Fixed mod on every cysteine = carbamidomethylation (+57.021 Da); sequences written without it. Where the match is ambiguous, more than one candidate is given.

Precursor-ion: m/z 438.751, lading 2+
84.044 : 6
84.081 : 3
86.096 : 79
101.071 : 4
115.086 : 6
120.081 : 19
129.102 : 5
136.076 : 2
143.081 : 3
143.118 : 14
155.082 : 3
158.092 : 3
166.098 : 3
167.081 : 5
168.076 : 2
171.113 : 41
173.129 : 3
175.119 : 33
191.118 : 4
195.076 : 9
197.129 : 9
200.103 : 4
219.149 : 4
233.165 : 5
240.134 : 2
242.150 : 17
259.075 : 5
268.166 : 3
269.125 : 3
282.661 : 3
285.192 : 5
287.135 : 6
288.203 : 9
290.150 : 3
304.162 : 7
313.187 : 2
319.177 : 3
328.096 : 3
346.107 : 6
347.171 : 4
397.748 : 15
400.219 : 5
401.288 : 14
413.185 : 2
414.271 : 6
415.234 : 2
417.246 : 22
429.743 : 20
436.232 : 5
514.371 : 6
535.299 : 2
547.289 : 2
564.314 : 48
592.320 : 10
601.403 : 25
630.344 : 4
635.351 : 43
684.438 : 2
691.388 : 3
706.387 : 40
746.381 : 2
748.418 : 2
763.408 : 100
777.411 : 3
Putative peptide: LGAAFIER - 99%
Mods: none | Monoisotopic mass: 875.4865 Da | Matched intensity: 73% | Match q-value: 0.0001 | Protein match: Aspartate aminotransferase (KIW84_060753, A0A9D4W2A0) | Neutral mass: 875.487 Da
Assigned peaks: 175.119: y1, 304.162: y2, 417.246: y3, 564.314: y4, 282.661: y4++, 635.351: y5, 706.387: y6, 763.408: y7, 171.113: b2, 242.150: b3, 313.187: b4, 158.092: y1-NH3, 287.135: y2-NH3, 400.219: y3-NH3, 547.289: y4-NH3, 746.381: y7-NH3, 143.118: a2, 285.192: a4, 429.743: prec-H2O++, 115.086: int(AA-CO), 143.081: int(AA), 200.103: int(GAA), 290.150: int(AAF), 347.171: int(GAAF), 84.044: Imm-E-H2O, 86.096: Imm-L/I, 120.081: Imm-F

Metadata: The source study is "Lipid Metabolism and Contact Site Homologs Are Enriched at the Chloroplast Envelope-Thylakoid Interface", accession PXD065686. The sample is from Lathyrus oleraceus. Recorded for this sample: material: chloroplast membrane fraction; extract: sucrose gradient membrane fraction, in-gel tryptic digest. Digestion: trypsin. Spectra from Orbitrap Eclipse.